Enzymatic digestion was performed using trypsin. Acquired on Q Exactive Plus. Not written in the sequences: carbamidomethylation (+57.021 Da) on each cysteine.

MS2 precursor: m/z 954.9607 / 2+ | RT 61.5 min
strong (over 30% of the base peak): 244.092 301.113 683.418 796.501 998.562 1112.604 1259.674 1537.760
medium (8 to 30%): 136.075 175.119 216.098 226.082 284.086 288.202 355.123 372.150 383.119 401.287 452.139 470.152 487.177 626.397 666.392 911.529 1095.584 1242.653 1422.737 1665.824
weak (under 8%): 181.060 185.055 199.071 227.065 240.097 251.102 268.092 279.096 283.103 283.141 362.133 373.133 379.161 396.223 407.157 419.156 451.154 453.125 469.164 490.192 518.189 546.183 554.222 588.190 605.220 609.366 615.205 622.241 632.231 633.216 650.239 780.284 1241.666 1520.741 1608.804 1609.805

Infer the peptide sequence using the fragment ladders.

The precursor appears at m/z 954.9607 with charge 2+; its neutral mass is 1907.907 Da.

y ladder (C-terminus first), start = water + proton (19.018):
y1 175.119: +156.101 = R
y2 288.202: +113.083 = L/I
y3 401.287: +113.085 = L/I
y5 626.397: +225.110 = a gap, perhaps P + Q
y6 683.418: +57.021 = G
y7 796.501: +113.083 = L/I
y8 911.529: +115.028 = D
y9 998.562: +87.033 = S
y10 1112.604: +114.042 = N
y11 1259.674: +147.070 = F
y12 1422.737: +163.063 = Y
y13 1537.760: +115.023 = D
y14 1608.804: +71.044 = A
y15 1665.824: +57.020 = G
Last y -> MH+ (whole peptide): 243.09 = a gap, perhaps D + Q, or E + N, or G + W

For the b series, read from the N-terminus and start from a proton (1.007):
b2 244.092: +243.085 = a gap, perhaps D + Q, or E + N, or G + W
b3 301.113: +57.021 = G
b4 372.150: +71.037 = A
b5 487.177: +115.027 = D
b6 650.239: +163.062 = Y

These steps get as far as (243.085 Da)GADYFNSDLG(225.110 Da)LLR, leaving the gaps open. L stands for leucine or isoleucine, which have the same mass.

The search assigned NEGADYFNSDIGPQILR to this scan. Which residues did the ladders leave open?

Gap 243.085 -> NE (243.086)
Gap 225.110 -> PQ (225.111)
Its calculated mass is 1907.901 Da, and the precursor gives 1907.907.

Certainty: confident
Interpreted peaks: [(683.418, "y(6)"), (1112.604, "y(10)"), (244.092, "b(2)"), (1259.674, "y(11)"), (796.501, "y(7)"), (998.562, "y(9)"), (301.113, "b(3)"), (1537.760, "y(13)"), (1422.737, "y(12)"), (626.397, "y(5)"), (175.119, "y(1)"), (911.529, "y(8)"), (216.098, "a(2)"), (288.202, "y(2)"), (136.075, "imm Y"), (226.082, "b(2)-H2O"), (1665.824, "y(15)"), (470.152, "b(5)-NH3"), (487.177, "b(5)"), (1095.584, "y(10)-NH3"), (355.123, "b(4)-NH3"), (401.287, "y(3)"), (284.086, "b(3)-NH3"), (1242.653, "y(11)-NH3"), (372.150, "b(4)"), (666.392, "y(6)-NH3"), (1609.805, "y(14) 13C"), (469.164, "b(5)-H2O"), (633.216, "b(6)-NH3"), (780.284, "b(7)-NH3"), (283.141, "int(GPQ)"), (1608.804, "y(14)"), (373.133, "int(EGAD)"), (251.102, "int(DY-CO)"), (650.239, "b(6)"), (227.065, "b(2)-NH3"), (279.096, "int(DY)"), (632.231, "b(6)-H2O"), (1520.741, "y(13)-NH3"), (1241.666, "y(11)-H2O"), (609.366, "y(5)-NH3"), (283.103, "b(3)-H2O"), (622.241, "a(6)"), (407.157, "int(GADY)"), (396.223, "int(IGPQ)")]